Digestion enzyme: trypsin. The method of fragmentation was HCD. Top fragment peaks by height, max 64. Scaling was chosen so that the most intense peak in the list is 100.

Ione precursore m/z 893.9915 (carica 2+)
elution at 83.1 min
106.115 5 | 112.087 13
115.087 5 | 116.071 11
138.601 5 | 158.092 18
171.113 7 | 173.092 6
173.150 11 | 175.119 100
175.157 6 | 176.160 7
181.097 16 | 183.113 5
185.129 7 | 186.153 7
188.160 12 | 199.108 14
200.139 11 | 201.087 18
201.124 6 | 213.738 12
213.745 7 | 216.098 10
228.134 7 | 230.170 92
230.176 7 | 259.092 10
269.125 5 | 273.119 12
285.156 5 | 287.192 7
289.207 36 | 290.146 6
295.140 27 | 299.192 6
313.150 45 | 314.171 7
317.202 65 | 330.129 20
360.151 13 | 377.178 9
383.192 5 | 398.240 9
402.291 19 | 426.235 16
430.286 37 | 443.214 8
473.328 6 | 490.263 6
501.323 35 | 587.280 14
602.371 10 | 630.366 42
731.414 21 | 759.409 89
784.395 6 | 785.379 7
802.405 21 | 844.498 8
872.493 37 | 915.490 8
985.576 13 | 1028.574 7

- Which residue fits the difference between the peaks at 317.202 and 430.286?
  The spacing comes out at 113.084. That corresponds to leucine or isoleucine (L/I), residue mass 113.084.

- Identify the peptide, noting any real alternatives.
  (+229.16)-SLAEELLPTNISDR (confidence 0.99)

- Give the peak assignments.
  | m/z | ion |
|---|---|
| 175.119 | y1 |
| 290.146 | y2 |
| 377.178 | y3 |
| 490.263 | y4 |
| 802.405 | y7 |
| 915.490 | y8 |
| 1028.574 | y9 |
| 317.202 | b1 |
| 430.286 | b2 |
| 501.323 | b3 |
| 630.366 | b4 |
| 759.409 | b5 |
| 872.493 | b6 |
| 985.576 | b7 |
| 158.092 | y1-NH3 |
| 273.119 | y2-NH3 |
| 360.151 | y3-NH3 |
| 587.280 | y5-NH3 |
| 784.395 | y7-H2O |
| 785.379 | y7-NH3 |
| 289.207 | a1 |
| 402.291 | a2 |
| 473.328 | a3 |
| 602.371 | a4 |
| 731.414 | a5 |
| 844.498 | a6 |
| 171.113 | internal-PT-CO |
| 173.092 | internal-AE-CO |
| 181.097 | internal-PT-H2O |
| 183.113 | internal-IS-H2O |
| 185.129 | internal-LA |
| 199.108 | internal-PT |
| 200.139 | internal-NI-CO |
| 201.087 | internal-AE |
| 201.124 | internal-IS |
| 216.098 | internal-TN |
| 228.134 | internal-NI |
| 259.092 | internal-EE |
| 295.140 | internal-PTN-H2O |
| 313.150 | internal-PTN |
| 314.171 | internal-LAE |
| 330.129 | internal-AEE |
| 426.235 | internal-LPTN |
| 443.214 | internal-LAEE |
| 112.087 | immonium R-NH3 |
| 230.170 | intact tag |

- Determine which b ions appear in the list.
  b1, b2, b3, b4, b5, b6 and b7.